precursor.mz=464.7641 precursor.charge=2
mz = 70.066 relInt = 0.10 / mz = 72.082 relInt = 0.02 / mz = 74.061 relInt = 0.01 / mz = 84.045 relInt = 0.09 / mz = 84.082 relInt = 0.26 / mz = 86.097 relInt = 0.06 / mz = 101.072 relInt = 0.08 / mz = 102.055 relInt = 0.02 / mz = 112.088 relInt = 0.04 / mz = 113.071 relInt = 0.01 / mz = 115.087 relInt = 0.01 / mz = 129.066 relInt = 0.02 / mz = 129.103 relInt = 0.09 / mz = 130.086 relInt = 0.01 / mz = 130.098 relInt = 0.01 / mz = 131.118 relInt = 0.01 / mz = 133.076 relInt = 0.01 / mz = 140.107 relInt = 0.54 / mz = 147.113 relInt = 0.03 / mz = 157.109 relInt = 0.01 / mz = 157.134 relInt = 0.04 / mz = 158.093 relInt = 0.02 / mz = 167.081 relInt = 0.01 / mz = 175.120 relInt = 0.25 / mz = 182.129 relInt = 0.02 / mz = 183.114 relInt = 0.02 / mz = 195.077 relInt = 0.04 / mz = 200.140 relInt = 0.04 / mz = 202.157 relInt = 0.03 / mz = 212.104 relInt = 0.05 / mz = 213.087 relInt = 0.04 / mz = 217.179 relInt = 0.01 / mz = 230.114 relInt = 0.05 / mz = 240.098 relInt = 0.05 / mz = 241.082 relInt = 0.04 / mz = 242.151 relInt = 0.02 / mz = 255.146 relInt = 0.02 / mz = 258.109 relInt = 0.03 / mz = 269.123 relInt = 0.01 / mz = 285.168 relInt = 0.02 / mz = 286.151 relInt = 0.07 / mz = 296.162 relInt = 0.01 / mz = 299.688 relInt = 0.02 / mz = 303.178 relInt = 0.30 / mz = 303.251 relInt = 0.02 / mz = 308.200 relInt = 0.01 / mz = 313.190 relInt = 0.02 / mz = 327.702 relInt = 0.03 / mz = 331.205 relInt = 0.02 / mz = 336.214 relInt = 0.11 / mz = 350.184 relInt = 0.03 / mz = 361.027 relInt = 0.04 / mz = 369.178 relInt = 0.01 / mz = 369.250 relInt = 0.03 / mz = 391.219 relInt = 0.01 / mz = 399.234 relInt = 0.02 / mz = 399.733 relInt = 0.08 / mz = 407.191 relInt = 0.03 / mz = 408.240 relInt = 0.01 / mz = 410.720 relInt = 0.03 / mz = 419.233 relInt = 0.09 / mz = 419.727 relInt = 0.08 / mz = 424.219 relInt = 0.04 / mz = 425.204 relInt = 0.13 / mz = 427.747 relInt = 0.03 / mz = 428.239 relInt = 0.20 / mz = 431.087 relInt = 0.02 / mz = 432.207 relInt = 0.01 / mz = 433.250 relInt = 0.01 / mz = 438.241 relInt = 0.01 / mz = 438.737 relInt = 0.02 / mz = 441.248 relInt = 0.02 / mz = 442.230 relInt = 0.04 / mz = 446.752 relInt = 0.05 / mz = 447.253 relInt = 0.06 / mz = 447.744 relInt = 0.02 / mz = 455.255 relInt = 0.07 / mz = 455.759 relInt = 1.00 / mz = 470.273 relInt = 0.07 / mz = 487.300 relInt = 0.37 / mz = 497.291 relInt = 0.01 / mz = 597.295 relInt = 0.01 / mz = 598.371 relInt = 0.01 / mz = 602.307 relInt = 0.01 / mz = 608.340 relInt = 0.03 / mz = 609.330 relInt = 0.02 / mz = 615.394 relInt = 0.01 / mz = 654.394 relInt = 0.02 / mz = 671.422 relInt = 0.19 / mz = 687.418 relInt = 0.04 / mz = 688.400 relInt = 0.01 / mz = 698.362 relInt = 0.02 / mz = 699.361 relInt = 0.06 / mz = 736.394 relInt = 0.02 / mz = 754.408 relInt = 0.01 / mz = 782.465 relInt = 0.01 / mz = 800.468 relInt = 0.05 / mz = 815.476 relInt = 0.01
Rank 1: QEK(prop)ALQR
ID confidence: 0.90
Close rivals: nothing close
Chemical formula: C39H69N13O13
Intensity explained: 55%
Bonds covered: 5 of 6
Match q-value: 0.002
Protein match: Zinc finger protein 804A (ZNF804A, Q7Z570)
Organism: Homo sapiens
Order taken from the database: A4-L5
Ions assigned: 175.120 y1; 303.178 y2; 487.300 y4; 671.422 y5; 336.214 y5(2+); 800.468 y6; 258.109 b2; 442.230 b3; 754.408 b6; 157.109 y1-H2O; 158.093 y1-NH3; 285.168 y2-H2O; 286.151 y2-NH3; 399.234 y3-NH3; 470.273 y4-NH3; 654.394 y5-NH3; 327.702 y5-NH3(2+); 240.098 b2-H2O; 241.082 b2-NH3; 424.219 b3-H2O; 425.204 b3-NH3; 608.340 b5-H2O; 609.330 b5-NH3; 736.394 b6-H2O; 101.072 a1; 230.114 a2; 455.759 prec-H2O(2+); 242.151 int. LQ; 313.190 int. ALQ; 369.250 int. K(prop)AL; 84.045 imm(E-H2O); 86.097 imm(L/I); 102.055 imm(E); 112.088 imm(R-NH3)

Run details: The sample was taken from Homo sapiens. Experimental condition: strain: U2OS; material: cells (histone gel bands from total extract). The digest was prepared with trypsin. Tandem mass spectra were obtained on Q Exactive HF by means of HCD fragmentation.